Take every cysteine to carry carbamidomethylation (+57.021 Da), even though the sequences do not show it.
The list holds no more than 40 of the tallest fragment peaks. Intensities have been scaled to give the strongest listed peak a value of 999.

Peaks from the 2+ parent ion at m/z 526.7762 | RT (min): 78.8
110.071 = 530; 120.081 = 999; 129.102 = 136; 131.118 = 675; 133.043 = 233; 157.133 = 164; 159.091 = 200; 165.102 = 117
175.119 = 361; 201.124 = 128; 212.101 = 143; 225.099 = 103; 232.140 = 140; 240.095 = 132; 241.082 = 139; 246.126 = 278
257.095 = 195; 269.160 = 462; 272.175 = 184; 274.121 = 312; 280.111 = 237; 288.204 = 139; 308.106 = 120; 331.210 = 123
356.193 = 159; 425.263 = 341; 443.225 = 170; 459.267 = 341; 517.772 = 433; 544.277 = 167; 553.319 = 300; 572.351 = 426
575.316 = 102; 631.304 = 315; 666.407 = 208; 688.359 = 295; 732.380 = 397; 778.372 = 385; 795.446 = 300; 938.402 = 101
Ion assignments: y1 = 175.12 | y2 = 288.20 | y3 = 425.26 | y4 = 553.32 | y5 = 666.41 | y6 = 795.45 | b2-H2O = 240.10 | b2-NH3 = 241.08 | precursor-H2O 2+ = 517.77 | imm H = 110.07
Best match: QEELQHLR
Match confidence: 0.99
Next best: none
Modified residues: none | Precursor mass error: -3.0 ppm | Matched intensity: 27% | Bond coverage: 6 of 7 | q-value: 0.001 | Source protein: Plectin (Plec, Q9QXS1) | Position in protein: 1564-1571 | Specificity: one end was not made by the enzyme

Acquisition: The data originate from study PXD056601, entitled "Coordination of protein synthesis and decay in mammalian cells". In terms of species, the sample is from Mus musculus. Proteolysis was carried out with trypsin. Spectra were acquired by HCD fragmentation; the instrument was Orbitrap Exploris 480.